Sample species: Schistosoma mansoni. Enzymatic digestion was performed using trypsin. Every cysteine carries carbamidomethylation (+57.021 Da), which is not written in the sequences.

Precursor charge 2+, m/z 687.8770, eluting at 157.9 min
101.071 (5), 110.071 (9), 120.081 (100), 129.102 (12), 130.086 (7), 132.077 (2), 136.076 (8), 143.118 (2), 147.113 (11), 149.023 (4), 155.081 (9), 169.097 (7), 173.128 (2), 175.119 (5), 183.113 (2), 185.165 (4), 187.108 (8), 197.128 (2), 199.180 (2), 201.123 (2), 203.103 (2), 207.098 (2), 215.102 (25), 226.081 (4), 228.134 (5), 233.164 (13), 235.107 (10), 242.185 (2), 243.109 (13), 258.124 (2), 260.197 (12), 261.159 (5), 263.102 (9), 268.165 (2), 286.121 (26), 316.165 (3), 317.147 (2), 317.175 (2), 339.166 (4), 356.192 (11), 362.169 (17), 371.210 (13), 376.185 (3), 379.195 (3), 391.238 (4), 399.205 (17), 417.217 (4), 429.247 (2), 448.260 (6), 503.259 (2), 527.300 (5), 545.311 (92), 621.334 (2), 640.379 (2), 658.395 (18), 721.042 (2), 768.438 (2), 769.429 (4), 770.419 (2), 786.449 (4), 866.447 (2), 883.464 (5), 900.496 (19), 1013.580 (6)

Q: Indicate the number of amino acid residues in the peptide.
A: The peptide is 12 residues long.

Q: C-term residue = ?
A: K, lysine.

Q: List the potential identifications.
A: VDFLNQLPGMLK - confident

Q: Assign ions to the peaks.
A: 147.113 -> y1, 260.197 -> y2, 391.238 -> y3, 448.260 -> y4, 545.311 -> y5, 658.395 -> y6, 786.449 -> y7, 900.496 -> y8, 1013.580 -> y9, 215.102 -> b2, 362.169 -> b3, 129.102 -> y1-H2O, 130.086 -> y1-NH3, 242.185 -> y2-H2O, 769.429 -> y7-NH3, 883.464 -> y8-NH3, 187.108 -> a2, 155.081 -> PG internal, 228.134 -> LN internal, 233.164 -> FL-CO internal, 235.107 -> DF-CO internal, 243.109 -> NQ internal, 261.159 -> FL internal, 263.102 -> DF internal, 268.165 -> LPG internal, 286.121 -> PGM internal, 356.192 -> LNQ internal, 376.185 -> DFL internal, 399.205 -> LPGM internal, 503.259 -> FLNQ internal, 101.071 -> imm Q, 120.081 -> imm F

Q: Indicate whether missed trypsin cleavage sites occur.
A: It has none.

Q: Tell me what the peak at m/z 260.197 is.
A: The peak at m/z 260.197 is assigned to y2, which represents the last 2 residues (LK), charge 1+.

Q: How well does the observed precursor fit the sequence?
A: Theoretical m/z 687.8761; mass error +1.3 ppm.

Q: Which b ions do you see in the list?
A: b2 and b3.